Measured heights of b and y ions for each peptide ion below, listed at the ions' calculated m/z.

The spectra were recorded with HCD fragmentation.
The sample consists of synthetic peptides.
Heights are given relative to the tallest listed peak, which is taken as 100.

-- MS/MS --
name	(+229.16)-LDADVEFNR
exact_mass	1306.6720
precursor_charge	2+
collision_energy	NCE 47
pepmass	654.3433
644.345 = 100 "b4";
175.119 = 63 "y1";
458.281 = 45 "b2";
664.341 = 31 "y5";
436.230 = 28 "y3";
343.254 = 18 "b1";
743.414 = 14 "b5";
529.318 = 13 "b3";
289.162 = 10 "y2";
850.405 = 10 "y7";
872.456 = 7 "b6";
565.273 = 5 "y4";
965.432 = 3 "y8";
779.368 = 2 "y6"

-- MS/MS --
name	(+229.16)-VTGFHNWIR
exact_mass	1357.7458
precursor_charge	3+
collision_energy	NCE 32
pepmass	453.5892
634.376 = 100 "b4";
588.325 = 99 "y4";
487.308 = 65 "b3";
175.119 = 36 "y1";
363.196 = 35 "y5(2+)";
474.282 = 33 "y3";
443.243 = 27 "b6(2+)";
386.221 = 21 "b5(2+)";
725.384 = 17 "y5";
288.203 = 12 "y2";
430.286 = 9 "b2";
329.239 = 8 "b1";
536.282 = 7 "b7(2+)";
515.765 = 6 "y8(2+)";
771.435 = 3 "b5";
929.474 = 3 "y7";
1030.522 = 3 "y8"

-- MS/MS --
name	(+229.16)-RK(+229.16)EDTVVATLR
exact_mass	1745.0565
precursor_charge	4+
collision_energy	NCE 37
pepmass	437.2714
329.871 = 100 "b4(3+)";
460.288 = 40 "y4";
559.356 = 25 "y5";
494.303 = 23 "b4(2+)";
175.119 = 20 "y1";
363.554 = 16 "b5(3+)";
759.472 = 16 "y7";
389.251 = 14 "y3";
544.827 = 14 "b5(2+)";
291.529 = 13 "b3(3+)";
594.361 = 13 "b6(2+)";
396.576 = 8 "b6(3+)";
429.599 = 6 "b7(3+)";
643.895 = 6 "b7(2+)";
288.203 = 5 "y2";
658.425 = 5 "y6";
453.278 = 4 "b8(3+)";
679.414 = 4 "b8(2+)";
436.790 = 2 "b3(2+)";
524.656 = 2 "b10(3+)";
874.499 = 1 "y8"

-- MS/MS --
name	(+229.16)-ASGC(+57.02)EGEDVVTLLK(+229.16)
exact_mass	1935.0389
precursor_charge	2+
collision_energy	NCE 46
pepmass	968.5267
1035.425 = 100 "b8";
301.207 = 72 "b1";
376.276 = 70 "y1";
388.239 = 41 "b2";
605.291 = 32 "b4";
734.334 = 31 "b5";
489.360 = 29 "y2";
445.261 = 28 "b3";
791.356 = 16 "b6";
920.398 = 16 "b7";
1134.494 = 13 "b9";
602.444 = 11 "y3";
703.492 = 11 "y4";
1233.562 = 5 "b10";
802.560 = 4 "y5";
901.628 = 2 "y6";
1334.610 = 1 "b11"